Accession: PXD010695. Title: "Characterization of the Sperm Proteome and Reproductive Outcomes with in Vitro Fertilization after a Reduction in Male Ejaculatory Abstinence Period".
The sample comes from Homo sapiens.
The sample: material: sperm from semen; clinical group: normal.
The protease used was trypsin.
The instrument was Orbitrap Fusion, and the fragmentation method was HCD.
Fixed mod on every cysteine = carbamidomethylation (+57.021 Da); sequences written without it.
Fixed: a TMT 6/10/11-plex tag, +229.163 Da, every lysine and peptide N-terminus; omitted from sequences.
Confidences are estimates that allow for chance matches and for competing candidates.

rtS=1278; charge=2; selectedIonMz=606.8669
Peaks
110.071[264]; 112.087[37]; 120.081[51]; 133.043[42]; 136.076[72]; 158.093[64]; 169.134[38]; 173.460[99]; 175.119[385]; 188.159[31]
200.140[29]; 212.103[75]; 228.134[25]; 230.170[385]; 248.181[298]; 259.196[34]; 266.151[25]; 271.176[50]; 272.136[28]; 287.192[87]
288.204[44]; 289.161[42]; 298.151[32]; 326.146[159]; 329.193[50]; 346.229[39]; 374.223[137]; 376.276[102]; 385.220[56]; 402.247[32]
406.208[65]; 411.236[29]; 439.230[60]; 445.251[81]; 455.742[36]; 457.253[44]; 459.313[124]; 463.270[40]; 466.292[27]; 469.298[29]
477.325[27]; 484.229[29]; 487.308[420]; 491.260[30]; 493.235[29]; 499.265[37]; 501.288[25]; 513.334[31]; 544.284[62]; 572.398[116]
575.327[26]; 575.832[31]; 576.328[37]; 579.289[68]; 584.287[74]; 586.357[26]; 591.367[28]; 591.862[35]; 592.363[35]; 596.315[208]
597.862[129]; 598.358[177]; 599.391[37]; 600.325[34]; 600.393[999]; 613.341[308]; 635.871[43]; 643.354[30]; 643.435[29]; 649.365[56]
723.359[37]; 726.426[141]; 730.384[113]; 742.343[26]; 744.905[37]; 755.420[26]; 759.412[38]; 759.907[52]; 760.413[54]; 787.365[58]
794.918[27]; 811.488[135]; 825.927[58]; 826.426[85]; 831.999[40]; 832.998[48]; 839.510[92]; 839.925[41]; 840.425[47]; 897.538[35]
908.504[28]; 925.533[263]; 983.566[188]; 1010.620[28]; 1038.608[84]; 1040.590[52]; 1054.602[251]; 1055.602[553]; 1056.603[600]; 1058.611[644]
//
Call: GSIIPNNIR (near certain)
Modified residues: only the fixed ones; Elemental formula: C50[13C]4H94N15[15N]O15; Calculated monoisotopic mass: 1211.7189 Da; Share of listed intensity explained: 47%; Organism: Homo sapiens; Measured neutral mass: 1211.719 Da; Stretches of unproven order: P5-N6
Interpreted peaks:
112.087  R-17 immonium
158.093  y1-17
175.119  y1
230.170  whole tag
259.196  a1
271.176  y2-17
287.192  b1
288.204  y2
326.146  int. PNN
346.229  a2
374.223  b2
385.220  y3-17
402.247  y3
439.230  int. IPNN
459.313  a3
469.298  b3-18
487.308  b3
499.265  y4-17
572.398  a4
596.315  y5-17
597.862  precursor-18(2+)
598.358  precursor-17(2+)
600.393  b4
613.341  y5
726.426  y6
811.488  b6
839.510  y7
897.538  a7
908.504  b7-17
925.533  b7
1010.620  a8
1038.608  b8